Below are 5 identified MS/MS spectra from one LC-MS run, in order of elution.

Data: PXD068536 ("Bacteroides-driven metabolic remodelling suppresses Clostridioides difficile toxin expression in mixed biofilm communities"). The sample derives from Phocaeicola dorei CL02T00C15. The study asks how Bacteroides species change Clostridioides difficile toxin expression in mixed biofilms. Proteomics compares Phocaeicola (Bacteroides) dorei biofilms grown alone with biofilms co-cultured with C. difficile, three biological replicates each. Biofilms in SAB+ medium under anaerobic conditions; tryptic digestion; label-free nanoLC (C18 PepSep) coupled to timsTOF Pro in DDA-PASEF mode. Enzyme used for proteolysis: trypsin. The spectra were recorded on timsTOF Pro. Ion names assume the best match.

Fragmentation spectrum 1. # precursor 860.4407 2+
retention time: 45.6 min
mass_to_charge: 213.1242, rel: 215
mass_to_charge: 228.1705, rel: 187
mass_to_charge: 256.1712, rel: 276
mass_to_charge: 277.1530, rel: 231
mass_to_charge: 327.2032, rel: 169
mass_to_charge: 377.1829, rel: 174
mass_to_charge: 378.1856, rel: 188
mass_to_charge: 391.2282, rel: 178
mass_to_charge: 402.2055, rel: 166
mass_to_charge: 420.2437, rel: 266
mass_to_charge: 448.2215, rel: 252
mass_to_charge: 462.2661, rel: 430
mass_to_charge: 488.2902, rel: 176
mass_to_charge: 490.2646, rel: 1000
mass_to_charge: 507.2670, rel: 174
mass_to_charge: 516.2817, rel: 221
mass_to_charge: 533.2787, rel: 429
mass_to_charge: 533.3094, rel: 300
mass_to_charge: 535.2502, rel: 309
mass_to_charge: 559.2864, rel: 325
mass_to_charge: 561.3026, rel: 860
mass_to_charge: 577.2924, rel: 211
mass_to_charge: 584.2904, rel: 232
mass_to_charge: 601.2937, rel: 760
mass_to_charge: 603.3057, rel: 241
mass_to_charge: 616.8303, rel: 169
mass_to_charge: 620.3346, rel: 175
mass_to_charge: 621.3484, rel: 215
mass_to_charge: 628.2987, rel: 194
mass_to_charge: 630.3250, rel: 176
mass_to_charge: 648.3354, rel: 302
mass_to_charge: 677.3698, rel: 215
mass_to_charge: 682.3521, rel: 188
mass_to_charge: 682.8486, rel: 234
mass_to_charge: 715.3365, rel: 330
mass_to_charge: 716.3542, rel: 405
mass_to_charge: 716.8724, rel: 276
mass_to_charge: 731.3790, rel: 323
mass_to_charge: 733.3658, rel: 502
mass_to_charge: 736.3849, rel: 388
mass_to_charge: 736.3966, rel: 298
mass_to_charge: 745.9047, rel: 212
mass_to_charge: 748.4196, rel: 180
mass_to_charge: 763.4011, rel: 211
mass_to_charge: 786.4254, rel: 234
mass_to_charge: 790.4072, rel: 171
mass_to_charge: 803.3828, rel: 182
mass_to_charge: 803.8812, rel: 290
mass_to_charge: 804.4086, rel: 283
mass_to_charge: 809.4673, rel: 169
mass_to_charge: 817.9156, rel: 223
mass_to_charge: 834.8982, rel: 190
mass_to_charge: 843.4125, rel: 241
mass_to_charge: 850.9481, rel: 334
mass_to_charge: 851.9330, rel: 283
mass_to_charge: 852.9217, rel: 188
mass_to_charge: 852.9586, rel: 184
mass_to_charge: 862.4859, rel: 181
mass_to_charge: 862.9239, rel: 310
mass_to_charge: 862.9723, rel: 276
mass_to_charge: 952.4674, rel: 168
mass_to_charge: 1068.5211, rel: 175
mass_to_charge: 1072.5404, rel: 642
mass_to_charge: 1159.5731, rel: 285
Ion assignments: 228.1705: a3+, 490.2646: b5+, 533.3094: a6+, 561.3026: b6+, 601.2937: y5+, 630.3250: b7-H2O+, 648.3354: b7+, 715.3365: y6+, 1072.5404: y9+, 1159.5731: y10+
Peptide matches:
#1 AALYAASPLFNPENNK, 0.90
PTMs: none
Protein match: RagB/SusD family nutrient uptake outer membrane protein (DWW04_15445, A0A0K2HQI7)

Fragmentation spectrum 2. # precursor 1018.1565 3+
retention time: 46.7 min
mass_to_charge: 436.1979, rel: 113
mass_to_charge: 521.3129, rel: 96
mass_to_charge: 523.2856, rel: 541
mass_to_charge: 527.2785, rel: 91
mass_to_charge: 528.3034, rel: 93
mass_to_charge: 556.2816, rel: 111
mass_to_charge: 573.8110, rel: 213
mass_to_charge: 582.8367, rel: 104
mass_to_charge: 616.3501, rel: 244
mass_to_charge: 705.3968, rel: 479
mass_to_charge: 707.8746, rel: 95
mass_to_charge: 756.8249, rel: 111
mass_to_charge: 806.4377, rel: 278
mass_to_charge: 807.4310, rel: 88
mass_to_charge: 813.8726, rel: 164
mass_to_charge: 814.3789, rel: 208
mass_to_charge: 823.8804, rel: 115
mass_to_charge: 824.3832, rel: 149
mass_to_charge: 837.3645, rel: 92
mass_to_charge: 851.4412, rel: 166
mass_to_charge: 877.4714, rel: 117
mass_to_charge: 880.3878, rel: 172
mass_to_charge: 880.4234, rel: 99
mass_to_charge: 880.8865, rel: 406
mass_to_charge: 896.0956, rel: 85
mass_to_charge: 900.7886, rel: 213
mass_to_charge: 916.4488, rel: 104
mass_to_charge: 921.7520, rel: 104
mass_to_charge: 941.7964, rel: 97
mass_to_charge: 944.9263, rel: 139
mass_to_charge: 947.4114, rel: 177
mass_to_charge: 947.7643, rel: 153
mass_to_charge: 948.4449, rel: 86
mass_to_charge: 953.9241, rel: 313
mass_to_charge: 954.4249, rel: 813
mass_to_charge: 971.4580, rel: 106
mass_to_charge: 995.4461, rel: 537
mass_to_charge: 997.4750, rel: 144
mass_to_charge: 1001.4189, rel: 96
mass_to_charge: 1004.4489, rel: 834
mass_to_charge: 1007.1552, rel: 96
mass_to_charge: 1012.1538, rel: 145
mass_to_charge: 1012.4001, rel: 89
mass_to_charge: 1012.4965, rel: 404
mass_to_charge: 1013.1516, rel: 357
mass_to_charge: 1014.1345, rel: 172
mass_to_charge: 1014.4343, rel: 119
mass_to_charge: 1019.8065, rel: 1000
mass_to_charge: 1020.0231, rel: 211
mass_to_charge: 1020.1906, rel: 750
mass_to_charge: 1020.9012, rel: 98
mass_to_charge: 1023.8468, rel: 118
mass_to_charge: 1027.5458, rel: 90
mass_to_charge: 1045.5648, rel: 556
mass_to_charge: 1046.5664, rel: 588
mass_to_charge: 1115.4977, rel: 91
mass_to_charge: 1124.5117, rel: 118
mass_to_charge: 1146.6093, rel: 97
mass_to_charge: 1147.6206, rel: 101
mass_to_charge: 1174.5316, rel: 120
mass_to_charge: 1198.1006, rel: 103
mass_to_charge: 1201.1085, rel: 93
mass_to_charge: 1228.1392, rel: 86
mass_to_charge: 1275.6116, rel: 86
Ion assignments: 521.3129: y4+, 523.2856: y10++, 573.8110: y11++, 705.3968: y6+, 806.4377: y7+, 813.8726: b15-H2O++, 814.3789: b15-H2O++ 13C, 877.4714: y8+, 880.3878: b16++, 944.9263: b17-H2O++, 953.9241: b17++, 995.4461: b18-H2O++, 1004.4489: b18++, 1012.1538: parent-H2O+++, 1012.4965: parent-H2O+++ 13C, 1027.5458: y10-H2O+, 1045.5648: y10+, 1046.5664: y10+ 13C, 1115.4977: b21-NH3++, 1146.6093: y11+, 1147.6206: y11+ 13C, 1174.5316: b22++
Peptide matches:
#1 DGDREVLQDTNNSTVDFTPAATPSLFNK, 0.90
PTMs: none

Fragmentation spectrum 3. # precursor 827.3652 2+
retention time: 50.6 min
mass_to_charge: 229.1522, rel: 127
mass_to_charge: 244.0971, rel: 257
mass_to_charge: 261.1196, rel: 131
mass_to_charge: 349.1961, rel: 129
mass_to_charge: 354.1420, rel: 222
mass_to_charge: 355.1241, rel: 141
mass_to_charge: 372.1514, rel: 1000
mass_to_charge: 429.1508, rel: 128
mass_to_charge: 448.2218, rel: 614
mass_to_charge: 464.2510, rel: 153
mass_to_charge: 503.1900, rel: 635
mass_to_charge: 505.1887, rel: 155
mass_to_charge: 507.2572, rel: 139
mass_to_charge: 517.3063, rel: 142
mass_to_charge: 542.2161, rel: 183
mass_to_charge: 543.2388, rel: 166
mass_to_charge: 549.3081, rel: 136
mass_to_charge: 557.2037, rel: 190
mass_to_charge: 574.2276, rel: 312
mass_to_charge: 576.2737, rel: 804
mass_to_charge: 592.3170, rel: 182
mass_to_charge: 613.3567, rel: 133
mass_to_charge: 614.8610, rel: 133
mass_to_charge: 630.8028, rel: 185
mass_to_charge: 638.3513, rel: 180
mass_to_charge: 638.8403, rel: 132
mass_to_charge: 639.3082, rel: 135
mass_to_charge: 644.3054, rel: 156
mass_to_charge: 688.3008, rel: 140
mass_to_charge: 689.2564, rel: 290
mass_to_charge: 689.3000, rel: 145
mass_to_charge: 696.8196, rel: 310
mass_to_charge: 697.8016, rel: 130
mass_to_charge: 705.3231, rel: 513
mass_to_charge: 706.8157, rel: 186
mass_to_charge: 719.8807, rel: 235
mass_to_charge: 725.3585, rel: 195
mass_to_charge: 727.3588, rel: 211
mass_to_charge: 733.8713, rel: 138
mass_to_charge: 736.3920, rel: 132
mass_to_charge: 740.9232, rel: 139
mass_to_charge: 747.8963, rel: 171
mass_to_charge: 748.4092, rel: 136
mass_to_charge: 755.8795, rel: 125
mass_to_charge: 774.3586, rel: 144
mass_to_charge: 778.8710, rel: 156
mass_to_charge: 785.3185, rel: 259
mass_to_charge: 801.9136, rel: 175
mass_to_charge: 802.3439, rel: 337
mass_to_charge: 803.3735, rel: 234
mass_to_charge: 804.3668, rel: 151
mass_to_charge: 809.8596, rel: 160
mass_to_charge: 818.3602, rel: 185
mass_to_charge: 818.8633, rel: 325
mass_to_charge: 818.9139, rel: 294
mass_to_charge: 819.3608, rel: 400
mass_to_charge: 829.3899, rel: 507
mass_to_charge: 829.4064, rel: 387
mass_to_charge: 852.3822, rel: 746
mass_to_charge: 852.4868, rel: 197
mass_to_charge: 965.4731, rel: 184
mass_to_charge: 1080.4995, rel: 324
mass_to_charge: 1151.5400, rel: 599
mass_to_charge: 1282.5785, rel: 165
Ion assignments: 244.0971: b2+, 354.1420: b3-H2O+, 355.1241: b3-NH3+, 372.1514: b3+, 448.2218: y3+, 503.1900: b4+, 557.2037: b5-NH3+, 574.2276: b5+, 576.2737: y4+, 688.3008: y5-NH3+, 689.2564: b6+, 696.8196: y11-H2O++, 705.3231: y5+, 785.3185: b7-NH3+, 802.3439: b7+, 818.3602: parent-H2O++, 818.8633: parent-NH3++, 819.3608: parent-NH3++ 13C, 852.3822: y6+, 965.4731: y7+, 1080.4995: y8+, 1151.5400: y9+, 1282.5785: y10+
Peptide matches:
#1 NEQMADIFEQWDK, 0.99
PTMs: none
Protein match: 6-phosphogluconate dehydrogenase, decarboxylating (gnd, A0A4R4GHJ3)

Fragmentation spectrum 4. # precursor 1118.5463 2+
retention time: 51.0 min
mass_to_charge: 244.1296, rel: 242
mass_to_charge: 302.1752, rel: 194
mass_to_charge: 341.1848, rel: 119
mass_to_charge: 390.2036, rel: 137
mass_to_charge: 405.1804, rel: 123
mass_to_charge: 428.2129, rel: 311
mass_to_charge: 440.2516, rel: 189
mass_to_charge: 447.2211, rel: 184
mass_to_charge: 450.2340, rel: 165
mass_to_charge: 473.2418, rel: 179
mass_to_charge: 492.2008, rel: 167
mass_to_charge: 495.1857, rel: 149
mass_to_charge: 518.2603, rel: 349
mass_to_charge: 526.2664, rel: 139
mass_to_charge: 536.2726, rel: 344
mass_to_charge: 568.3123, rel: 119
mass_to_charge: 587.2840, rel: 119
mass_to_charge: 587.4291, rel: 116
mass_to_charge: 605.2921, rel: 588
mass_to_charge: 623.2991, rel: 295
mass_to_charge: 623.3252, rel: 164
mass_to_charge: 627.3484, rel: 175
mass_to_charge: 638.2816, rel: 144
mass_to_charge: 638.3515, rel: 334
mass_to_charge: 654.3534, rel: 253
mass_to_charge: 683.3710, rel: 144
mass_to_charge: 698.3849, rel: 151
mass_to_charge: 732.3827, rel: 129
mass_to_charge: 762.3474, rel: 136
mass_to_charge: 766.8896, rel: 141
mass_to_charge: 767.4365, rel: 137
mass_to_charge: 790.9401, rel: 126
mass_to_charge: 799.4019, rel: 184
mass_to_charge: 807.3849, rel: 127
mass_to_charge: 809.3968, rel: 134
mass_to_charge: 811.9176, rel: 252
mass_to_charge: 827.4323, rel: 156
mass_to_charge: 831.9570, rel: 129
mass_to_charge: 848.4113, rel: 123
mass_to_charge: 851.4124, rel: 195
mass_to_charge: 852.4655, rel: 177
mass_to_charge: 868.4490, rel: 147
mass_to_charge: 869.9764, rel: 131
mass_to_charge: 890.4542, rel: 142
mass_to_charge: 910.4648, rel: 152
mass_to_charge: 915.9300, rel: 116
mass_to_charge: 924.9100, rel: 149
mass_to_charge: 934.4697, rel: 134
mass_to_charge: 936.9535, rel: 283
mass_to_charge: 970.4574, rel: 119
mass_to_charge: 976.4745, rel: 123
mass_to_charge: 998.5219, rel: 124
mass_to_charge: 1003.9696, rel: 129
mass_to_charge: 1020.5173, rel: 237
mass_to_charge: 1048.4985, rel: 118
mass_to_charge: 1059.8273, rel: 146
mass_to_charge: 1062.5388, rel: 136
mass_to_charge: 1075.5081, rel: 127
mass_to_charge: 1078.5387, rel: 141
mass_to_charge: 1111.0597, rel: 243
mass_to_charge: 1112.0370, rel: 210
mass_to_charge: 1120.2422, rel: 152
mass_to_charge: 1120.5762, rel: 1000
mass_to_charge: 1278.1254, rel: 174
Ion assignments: 390.2036: LEF internal, 447.2211: b4-H2O+, 450.2340: y4+, 518.2603: b5-H2O+, 536.2726: b5+, 605.2921: b6-H2O+, 623.2991: b6+, 799.4019: y7+, 807.3849: y14++, 936.9535: y17++, 1048.4985: b10+, 1075.5081: y9+
Peptide matches:
#1 YSITASPDNVLEFSYVGM(+15.99)VK, 0.90
PTMs: oxidation on M18

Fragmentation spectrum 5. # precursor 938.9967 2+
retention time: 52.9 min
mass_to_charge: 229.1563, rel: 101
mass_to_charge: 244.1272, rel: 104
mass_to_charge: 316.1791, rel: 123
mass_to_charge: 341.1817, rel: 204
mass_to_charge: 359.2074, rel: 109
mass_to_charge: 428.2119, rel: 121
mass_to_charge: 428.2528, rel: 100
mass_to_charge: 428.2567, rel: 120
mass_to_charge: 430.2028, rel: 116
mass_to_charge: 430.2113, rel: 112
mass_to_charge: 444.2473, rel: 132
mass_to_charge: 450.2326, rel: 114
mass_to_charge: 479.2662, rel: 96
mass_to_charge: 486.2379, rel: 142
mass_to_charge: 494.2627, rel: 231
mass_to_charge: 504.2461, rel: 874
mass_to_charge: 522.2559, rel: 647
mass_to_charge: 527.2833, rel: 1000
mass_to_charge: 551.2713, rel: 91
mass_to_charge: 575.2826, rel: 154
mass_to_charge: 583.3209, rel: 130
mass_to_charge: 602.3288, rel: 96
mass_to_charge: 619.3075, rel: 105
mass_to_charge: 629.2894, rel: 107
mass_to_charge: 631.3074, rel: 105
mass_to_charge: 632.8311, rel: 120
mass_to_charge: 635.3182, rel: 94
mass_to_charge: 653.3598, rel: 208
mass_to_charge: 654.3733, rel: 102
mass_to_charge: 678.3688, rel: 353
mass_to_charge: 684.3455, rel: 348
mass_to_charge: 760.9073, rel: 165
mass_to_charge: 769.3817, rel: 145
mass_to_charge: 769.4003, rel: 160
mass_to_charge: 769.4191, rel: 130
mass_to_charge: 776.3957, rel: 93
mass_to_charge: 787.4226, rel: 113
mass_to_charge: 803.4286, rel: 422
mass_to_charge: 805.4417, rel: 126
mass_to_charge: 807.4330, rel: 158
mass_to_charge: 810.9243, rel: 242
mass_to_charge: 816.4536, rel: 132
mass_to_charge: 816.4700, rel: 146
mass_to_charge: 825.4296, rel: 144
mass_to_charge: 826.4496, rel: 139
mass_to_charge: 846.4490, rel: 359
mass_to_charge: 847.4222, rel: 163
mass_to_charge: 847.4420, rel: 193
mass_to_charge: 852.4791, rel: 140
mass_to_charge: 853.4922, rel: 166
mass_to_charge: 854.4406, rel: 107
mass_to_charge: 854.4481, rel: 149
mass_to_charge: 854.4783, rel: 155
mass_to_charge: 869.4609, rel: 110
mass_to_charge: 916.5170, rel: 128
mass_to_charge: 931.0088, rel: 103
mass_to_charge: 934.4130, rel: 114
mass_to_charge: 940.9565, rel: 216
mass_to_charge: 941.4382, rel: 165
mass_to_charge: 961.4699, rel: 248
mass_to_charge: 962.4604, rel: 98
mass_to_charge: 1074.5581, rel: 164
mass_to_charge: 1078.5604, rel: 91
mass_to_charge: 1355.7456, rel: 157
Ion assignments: 341.1817: b4-H2O+, 494.2627: a5+, 504.2461: b5-H2O+, 522.2559: b5+, 619.3075: b6+, 678.3688: y13++, 803.4286: b8+, 846.4490: y8+, 916.5170: b9+, 961.4699: y9+, 1074.5581: y10+, 1355.7456: y13+
Peptide matches:
#1 TGVTYPLALDPGADIFAR, 0.90
PTMs: none